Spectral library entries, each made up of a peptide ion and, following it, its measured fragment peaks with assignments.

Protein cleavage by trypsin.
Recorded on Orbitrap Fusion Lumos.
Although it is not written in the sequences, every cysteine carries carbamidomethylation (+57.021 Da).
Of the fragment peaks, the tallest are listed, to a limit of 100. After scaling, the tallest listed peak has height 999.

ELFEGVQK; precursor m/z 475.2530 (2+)
101.0709 : 49 [imm(Q)], 102.0549 : 97 [a1], 110.0710 : 20, 120.0806 : 999 [imm(F)], 127.0865 : 14
129.0658 : 41, 129.1021 : 131 [y1-18], 130.0649 : 21, 130.0863 : 72 [y1-17], 136.0754 : 16
141.0658 : 30, 147.0760 : 13, 147.1126 : 141 [y1], 155.0811 : 15, 157.0970 : 36 [int(GV)]
170.1176 : 21, 175.1187 : 10, 185.1646 : 447, 186.0899 : 12, 187.0706 : 18 [int(EG)]
197.1282 : 334, 201.0868 : 12, 213.1594 : 171, 215.1387 : 607 [a2], 218.1492 : 32
219.1489 : 116, 225.1226 : 71 [b2-18], 228.1342 : 25 [int(VQ)], 233.1636 : 30, 234.1446 : 15
239.1499 : 41, 240.1338 : 94, 243.1335 : 85 [b2], 247.1074 : 60, 247.1436 : 44
249.1228 : 129 [int(FE-28)], 257.1603 : 146 [y2-18], 258.1446 : 279 [y2-17], 273.1194 : 45, 275.1710 : 193 [y2]
277.1178 : 191 [int(FE)], 285.1569 : 63 [int(GVQ)], 315.1646 : 28, 332.1926 : 36, 334.1391 : 148 [int(FEG)]
336.6716 : 15, 344.1555 : 38, 344.1980 : 24, 354.1881 : 55 [y6^2], 368.1848 : 24
372.1901 : 91 [b3-18], 374.2400 : 44 [y3], 389.2131 : 99, 396.1798 : 23, 397.2039 : 23
405.2137 : 81, 414.1906 : 20, 414.2350 : 30 [y4-17], 431.2604 : 571 [y4], 433.2077 : 47 [int(FEGV)]
450.2308 : 17, 472.2490 : 15, 473.2336 : 43, 490.2617 : 309, 501.2314 : 17 [b4-18]
519.2557 : 15, 525.2647 : 29, 542.2925 : 166 [y5-18], 543.2733 : 43 [y5-17], 545.2714 : 12
558.2528 : 21 [b5-18], 560.3030 : 437 [y5], 561.2667 : 30, 572.2925 : 12, 573.2636 : 21
589.3300 : 140, 590.3171 : 31, 598.2982 : 17, 626.3131 : 16, 671.3517 : 33
672.3348 : 17, 689.3633 : 24 [y6-18], 690.3469 : 42 [y6-17], 707.3710 : 559 [y6], 718.3882 : 16
719.3729 : 32, 735.3586 : 12, 736.3976 : 526, 820.4492 : 30 [y7], 835.4664 : 76
Est. probability: 99%

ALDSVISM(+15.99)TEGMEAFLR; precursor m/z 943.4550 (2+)
110.4635 : 17, 128.2480 : 25, 136.2878 : 22, 137.8711 : 21, 147.1123 : 27
152.5225 : 28, 157.1332 : 178 [a2], 159.0904 : 24, 159.1130 : 41 [int(SV-28)], 175.1191 : 141 [y1]
178.2121 : 82, 185.1284 : 225 [b2], 187.1061 : 40 [int(SV)], 203.0660 : 63 [int(DS)], 204.1347 : 40
211.1801 : 89, 229.1173 : 28 [int(LD)], 239.1743 : 147, 240.1344 : 36, 256.1270 : 29
284.1226 : 149 [int(DSV-18)], 288.2002 : 41 [y2], 298.1379 : 59 [int(LDS-18)], 300.1556 : 180 [b3], 302.1347 : 71 [int(DSV)]
303.2031 : 73, 316.1495 : 54 [int(LDS)], 322.2122 : 54, 340.2213 : 154, 353.2166 : 38
354.2017 : 65, 355.1610 : 126, 369.1753 : 294 [b4-18], 373.1721 : 82, 387.1857 : 149 [b4]
403.1624 : 124, 415.2158 : 46 [int(LDSV)], 418.2329 : 46, 423.2279 : 39, 435.2717 : 48 [y3]
440.2500 : 111, 441.2410 : 43, 449.7304 : 29, 458.2576 : 69 [a5], 468.2441 : 238 [b5-18]
486.2534 : 89 [b5], 506.3076 : 166 [y4], 508.2943 : 37, 538.6691 : 27, 604.3109 : 57
635.3494 : 88 [y5], 641.3295 : 304, 705.3579 : 64, 740.4083 : 35, 766.3940 : 35 [y6]
823.4069 : 360 [y7], 952.4556 : 222 [y8], 1035.4810 : 48 [y9-18], 1053.5004 : 409 [y9], 1136.5457 : 197 [y10-64]
1200.5302 : 70 [y10], 1205.5645 : 71, 1223.5681 : 999 [y11-64], 1269.5587 : 41 [y11-18], 1287.5699 : 335 [y11]
1318.6353 : 42, 1319.6592 : 33, 1336.6517 : 630 [y12-64], 1400.6471 : 126 [y12], 1401.6333 : 53
1435.6973 : 32
Est. probability: 99%

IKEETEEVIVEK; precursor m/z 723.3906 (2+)
120.0803 : 16, 129.1020 : 999 [y1-18], 132.1017 : 11, 136.0752 : 33, 139.0866 : 12
183.1124 : 11, 185.1284 : 20, 185.1648 : 11, 186.1235 : 13, 195.1118 : 27
199.1072 : 14, 201.1232 : 57, 212.1391 : 54, 213.1231 : 22, 226.1177 : 20
227.1757 : 10, 229.1171 : 36, 230.1493 : 174, 240.1333 : 20, 241.0814 : 20
242.1856 : 82 [b2], 243.1337 : 37, 244.1291 : 50, 247.1276 : 47, 259.0915 : 60
262.1405 : 25, 268.1260 : 22, 286.1388 : 29, 297.1543 : 11, 340.1495 : 12 [int(EEV-18)]
341.1800 : 38, 342.2031 : 13 [int(EVI)], 354.1660 : 25, 357.2118 : 34 [y3-18], 358.1573 : 46 [int(EEV)]
359.1926 : 107, 372.1755 : 81, 375.2231 : 308 [y3], 415.1824 : 25, 443.2502 : 16
453.2316 : 12, 456.2798 : 14, 470.2221 : 21, 471.2443 : 66 [int(EEVI)], 483.2048 : 40
488.2324 : 41 [int(KEET)], 488.3072 : 81 [y4], 500.2715 : 10 [b4], 501.2167 : 54, 573.3172 : 15
582.2750 : 18, 583.2987 : 19 [b5-18], 584.3220 : 41, 587.3767 : 19 [y5], 600.2845 : 45
601.3137 : 47 [b5], 612.2504 : 21, 628.3422 : 11, 630.2585 : 67, 655.3574 : 11
696.3561 : 19, 700.3833 : 17, 701.3334 : 14, 711.3198 : 26, 712.3497 : 19 [b6-18]
713.3676 : 17, 716.4233 : 44 [y6], 729.3275 : 87, 730.3552 : 61 [b6], 824.3927 : 11
827.4460 : 28 [y7-18], 829.4327 : 17, 841.3934 : 26 [b7-18], 842.4050 : 27, 843.4311 : 12
845.4601 : 46 [y7], 857.4202 : 18, 859.4014 : 104 [b7], 930.4692 : 24, 938.4796 : 12
940.4608 : 54 [b8-18], 956.4956 : 33, 958.4678 : 205 [b8], 970.5056 : 36, 972.4835 : 19
1043.5638 : 12 [a9], 1053.5464 : 29 [b9-18], 1067.5243 : 20, 1071.5519 : 147 [b9], 1085.5363 : 111
1087.5822 : 61, 1103.5446 : 15, 1198.6172 : 34, 1213.6241 : 37, 1216.6304 : 149
1296.6619 : 27, 1314.6727 : 121 [y11-18], 1332.6909 : 42 [y11], 1344.7229 : 31, 1427.7443 : 68
Est. probability: 99%

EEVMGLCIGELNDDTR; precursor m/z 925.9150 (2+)
102.0545 : 23 [a1], 104.0527 : 37 [imm(M)], 133.0427 : 59 [imm(C(cam))], 143.1173 : 19 [int(GL-28)], 155.1171 : 18
158.0921 : 14 [y1-17], 171.1121 : 21 [int(GL)], 175.1185 : 76 [y1], 183.1121 : 15, 187.0709 : 24 [int(GE)]
189.0691 : 47 [int(MG)], 195.0756 : 17, 201.1230 : 78 [int(EV-28)], 203.1209 : 39 [int(VM-28)], 204.1334 : 16
207.0789 : 21, 213.0872 : 41, 228.1338 : 14 [int(LN)], 229.1180 : 53 [int(EV)], 231.0958 : 145 [a2]
231.1168 : 20 [int(VM)], 232.1393 : 18, 240.1337 : 14, 241.0814 : 143 [b2-18], 243.1345 : 14 [int(EL)]
246.1259 : 71 [int(LC-28)], 259.0918 : 609 [b2], 274.1221 : 52 [int(LC)], 276.1660 : 721 [y2], 288.1372 : 74 [int(VMG)]
300.1539 : 42 [int(IGE)], 301.1870 : 136, 302.1519 : 61 [int(MGL)], 312.1556 : 88, 327.1549 : 32
331.1420 : 81 [int(GLC)], 340.1490 : 237 [b3-18], 358.1598 : 278 [b3], 371.1734 : 68, 373.1828 : 36 [y3-18]
377.1804 : 17, 391.1925 : 174 [y3], 395.1919 : 62, 399.1682 : 31, 414.2726 : 30
415.1800 : 22, 426.2220 : 51, 429.1995 : 22, 431.1959 : 28, 447.1506 : 41
460.1849 : 31 [int(CIGE)], 462.1819 : 46 [int(MGLC)], 471.1869 : 80 [b4-18], 484.2574 : 15, 485.2402 : 20
489.1932 : 26, 500.2178 : 16, 501.2050 : 16, 506.2186 : 45 [y4], 518.2269 : 20 [a5]
528.2065 : 149 [b5-18], 540.2652 : 15, 542.2266 : 12, 546.2189 : 39 [b5], 547.2720 : 15
557.2645 : 16, 558.2462 : 11, 560.2346 : 25, 603.2356 : 32 [y5-17], 603.3499 : 19
614.2916 : 25, 620.2615 : 134 [y5], 631.3132 : 23 [a6], 641.2969 : 26 [b6-18], 659.3060 : 26 [b6]
688.2935 : 12, 697.3281 : 12, 716.3244 : 20 [y6-17], 733.3457 : 246 [y6], 819.3337 : 16 [b7]
844.3804 : 39 [y7-18], 862.3888 : 92 [y7], 884.3755 : 12, 901.4057 : 20 [y8-18], 902.3868 : 54 [y8-17]
919.4095 : 999 [y8], 1015.4738 : 19 [y9-17], 1032.4926 : 463 [y9], 1064.5232 : 13, 1101.5121 : 14
1174.5201 : 17 [y10-18], 1175.4950 : 91 [y10-17], 1192.5234 : 752 [y10], 1271.6027 : 11, 1305.6078 : 168 [y11]
1344.6165 : 38 [y12-18], 1362.6281 : 638 [y12], 1493.6740 : 172 [y13], 1592.7128 : 25, 1593.7445 : 15
Est. probability: 99%

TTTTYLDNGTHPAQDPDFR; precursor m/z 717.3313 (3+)
102.0543 : 57, 108.3944 : 54, 110.0709 : 331 [imm(H)], 112.0755 : 64, 121.4324 : 58
129.1011 : 75, 130.0863 : 373, 135.5705 : 59, 136.0750 : 271 [imm(Y)], 156.0771 : 209
157.0965 : 148, 159.9800 : 77, 173.1283 : 251, 175.1068 : 266 [a2], 185.0915 : 254 [b2-18]
201.1230 : 264, 203.1023 : 243 [b2], 235.1181 : 276 [int(HP)], 247.1393 : 92, 253.1299 : 617
322.1862 : 999 [y2], 329.8428 : 86, 408.1400 : 94, 408.2435 : 104, 412.1716 : 97
534.2671 : 858 [y4], 537.0631 : 110, 546.7470 : 101, 639.3603 : 128, 677.8111 : 136 [y12^2]
768.8821 : 105, 791.8598 : 128 [y14^2], 792.3746 : 135, 848.3881 : 115 [y7], 873.4031 : 99 [y15^2]
923.9034 : 103, 945.4520 : 762 [y8], 1212.5348 : 124, 1258.9758 : 105
Est. probability: 99%

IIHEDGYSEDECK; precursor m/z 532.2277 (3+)
102.0548 : 149 [imm(E)], 107.0488 : 30, 110.0711 : 235 [imm(H)], 119.0489 : 41, 126.0548 : 25
129.0657 : 20, 129.1020 : 111 [y1-18], 130.0498 : 20, 130.0861 : 61 [y1-17], 133.0428 : 112 [imm(C(cam))]
136.0755 : 999 [imm(Y)], 147.1125 : 130 [y1], 154.0495 : 27, 166.0609 : 28, 171.0762 : 57
181.0604 : 24, 189.0866 : 205 [int(SE-28)], 193.0965 : 47, 199.0710 : 77 [int(SE-18)], 199.1803 : 133 [a2]
204.1374 : 43, 216.1345 : 20, 217.0814 : 179 [int(SE)], 227.0657 : 55 [int(ED-18)], 227.1753 : 23 [b2]
234.1230 : 25, 239.1132 : 33, 245.0761 : 94 [int(ED)], 249.0977 : 31, 251.1497 : 104 [int(IH)]
267.1079 : 151 [y4-18^2], 279.1437 : 31, 289.1320 : 74 [y2-18], 290.0794 : 40 [int(EC)], 290.1161 : 55 [y2-17]
307.1428 : 668 [y2], 314.0960 : 28 [int(SED-18)], 332.1087 : 63 [int(SED)], 346.2233 : 32 [b3-18], 356.1077 : 32 [int(EDE-18)]
364.1243 : 46 [int(HED-18)], 364.2333 : 240 [b3], 373.1303 : 21, 374.1169 : 25 [int(EDE)], 380.1916 : 52 [int(IHE)]
382.1346 : 112 [int(HED)], 401.1479 : 30, 405.1066 : 75 [int(DEC)], 418.1741 : 303 [y3-18], 436.1853 : 230 [y3]
439.1559 : 165 [int(HEDG)], 456.1837 : 44, 461.1485 : 58 [int(SEDE)], 467.1495 : 21, 478.1748 : 25
482.2763 : 52, 493.2755 : 97 [b4], 495.2196 : 51 [int(IHED)], 514.2520 : 24, 524.2502 : 29
534.1822 : 36 [y4-17], 551.2141 : 999 [y4], 556.2164 : 29, 574.2249 : 122, 580.2347 : 154
584.2125 : 20, 590.2930 : 22 [b5-18], 602.2172 : 94, 608.3030 : 110 [b5], 611.3189 : 38
637.3290 : 108 [a6], 644.2332 : 33, 647.3126 : 52 [b6-18], 662.2432 : 263 [y5-18], 665.3242 : 672 [b6]
671.2407 : 61, 680.2537 : 521 [y5], 687.3061 : 66, 689.2476 : 69, 702.2401 : 39
713.2507 : 56, 715.3043 : 149, 726.3447 : 241, 731.2626 : 52, 732.2758 : 33
749.2752 : 147 [y6-18], 767.2856 : 961 [y6], 772.2839 : 43, 782.3754 : 317, 784.3243 : 40
800.3921 : 808 [a7], 802.3450 : 21, 810.3759 : 33 [b7-18], 828.3871 : 276 [b7], 897.4105 : 121 [b8-18]
915.4415 : 37, 916.4205 : 24, 1332.4751 : 89, 1350.4891 : 177 [y11-18], 1368.5045 : 57 [y11]
Est. probability: 99%